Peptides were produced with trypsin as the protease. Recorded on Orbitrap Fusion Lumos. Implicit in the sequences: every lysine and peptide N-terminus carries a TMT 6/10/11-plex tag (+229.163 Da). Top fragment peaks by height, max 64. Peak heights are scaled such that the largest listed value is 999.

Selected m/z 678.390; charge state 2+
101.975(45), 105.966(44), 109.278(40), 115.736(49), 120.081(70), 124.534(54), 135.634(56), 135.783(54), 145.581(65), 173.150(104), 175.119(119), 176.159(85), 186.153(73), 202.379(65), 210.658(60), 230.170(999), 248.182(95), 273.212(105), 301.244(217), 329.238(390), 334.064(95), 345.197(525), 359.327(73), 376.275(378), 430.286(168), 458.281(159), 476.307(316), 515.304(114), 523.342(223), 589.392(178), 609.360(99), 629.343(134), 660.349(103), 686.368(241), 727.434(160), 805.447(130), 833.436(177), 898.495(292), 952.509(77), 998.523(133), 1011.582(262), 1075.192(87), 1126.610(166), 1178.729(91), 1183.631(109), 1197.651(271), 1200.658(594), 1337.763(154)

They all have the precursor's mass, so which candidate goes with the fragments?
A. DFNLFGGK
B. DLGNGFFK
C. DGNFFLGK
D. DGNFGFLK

Option B.

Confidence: 99%
Ion assignments: 376.275 is y1 +K | 523.342 is y2 +F | 727.434 is y4 +GF | 898.495 is y6 +GN | 1011.582 is y7 +L | 345.197 is b1 +D | 458.281 is b2 +L | 515.304 is b3 +G | 629.343 is b4 +N | 686.368 is b5 +G | 833.436 is b6 +F | 430.286 is a2 | 120.081 is imm(F) | 230.170 is tag ion